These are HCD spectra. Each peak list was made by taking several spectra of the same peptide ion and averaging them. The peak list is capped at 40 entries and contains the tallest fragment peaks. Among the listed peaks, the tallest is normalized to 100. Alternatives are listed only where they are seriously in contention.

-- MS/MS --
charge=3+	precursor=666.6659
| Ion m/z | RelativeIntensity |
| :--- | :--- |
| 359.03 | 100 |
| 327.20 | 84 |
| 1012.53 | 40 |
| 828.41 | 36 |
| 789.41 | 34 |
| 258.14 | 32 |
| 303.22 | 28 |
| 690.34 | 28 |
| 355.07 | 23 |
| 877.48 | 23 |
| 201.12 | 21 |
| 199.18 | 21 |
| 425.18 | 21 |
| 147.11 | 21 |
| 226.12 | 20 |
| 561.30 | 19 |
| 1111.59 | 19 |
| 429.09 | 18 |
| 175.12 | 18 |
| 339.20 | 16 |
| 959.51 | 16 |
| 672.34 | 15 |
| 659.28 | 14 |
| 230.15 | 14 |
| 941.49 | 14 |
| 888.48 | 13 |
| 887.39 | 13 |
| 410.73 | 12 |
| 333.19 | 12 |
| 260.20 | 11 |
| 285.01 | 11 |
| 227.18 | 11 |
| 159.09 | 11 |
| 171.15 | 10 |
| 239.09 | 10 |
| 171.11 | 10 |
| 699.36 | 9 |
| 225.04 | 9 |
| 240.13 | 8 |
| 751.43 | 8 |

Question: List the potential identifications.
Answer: VKDDLQELAVVESFPT[Phospho]K 99%

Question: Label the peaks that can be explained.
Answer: y1 = 147.11; y3 = 425.18; y5 = 659.28; y7 = 887.39; b6 = 699.36; b7 = 828.41; b8 = 941.49; b9 = 1012.53; b10 = 1111.59; y2-H3PO4 = 230.15; y3-H3PO4 = 327.20; y5-H3PO4 = 561.30; y6-H3PO4 = 690.34; y7-H3PO4 = 789.41; y8-H3PO4 = 888.48; y9-H3PO4 = 959.51; internal AV = 171.11

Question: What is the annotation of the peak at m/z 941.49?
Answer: The peak at m/z 941.49 is assigned to b8, which represents the first 8 residues (VKDDLQEL), charge 1+.